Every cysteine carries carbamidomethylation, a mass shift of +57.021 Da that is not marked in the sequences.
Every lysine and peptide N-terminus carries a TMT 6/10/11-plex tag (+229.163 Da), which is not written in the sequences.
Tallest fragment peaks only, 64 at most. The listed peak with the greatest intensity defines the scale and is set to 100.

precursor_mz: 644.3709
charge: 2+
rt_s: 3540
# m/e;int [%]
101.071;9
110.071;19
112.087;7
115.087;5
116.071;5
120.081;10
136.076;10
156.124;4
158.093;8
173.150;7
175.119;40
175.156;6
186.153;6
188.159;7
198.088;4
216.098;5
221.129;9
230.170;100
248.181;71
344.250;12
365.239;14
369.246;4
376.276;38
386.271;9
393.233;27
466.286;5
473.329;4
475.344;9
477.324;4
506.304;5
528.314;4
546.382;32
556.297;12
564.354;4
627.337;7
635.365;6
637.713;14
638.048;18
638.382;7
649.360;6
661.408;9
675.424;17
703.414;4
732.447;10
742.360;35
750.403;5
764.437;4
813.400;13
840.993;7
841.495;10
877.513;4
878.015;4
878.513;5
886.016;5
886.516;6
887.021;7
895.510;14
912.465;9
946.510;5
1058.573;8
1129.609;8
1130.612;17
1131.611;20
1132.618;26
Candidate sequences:
#1 YYADAVK | 99%
Modified residues: only the fixed ones | Theoretical neutral mass: 1286.7276 Da | Share of listed intensity explained: 42% | Bond coverage: 6 of 6 | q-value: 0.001 | Measured neutral mass: 1286.727 Da | Specificity: one end was not made by the enzyme | Residues whose order the peaks leave open: none
Assigned peaks: cleaved tag = 230.170, y(1) = 376.276, b(4) = 742.360, y(3) = 546.382, b(1) = 393.233, a(1) = 365.239, y(6) = 895.510, b(5) = 813.400, b(2) = 556.297, y(5) = 732.447, Imm-Y = 136.076, b(6) = 912.465, y(2) = 475.344, y(4) = 661.408, b(3) = 627.337, precursor-H2O^2 = 635.365

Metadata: Taxon: Canis lupus. Cleavage enzyme: trypsin. Source instrument: Q Exactive.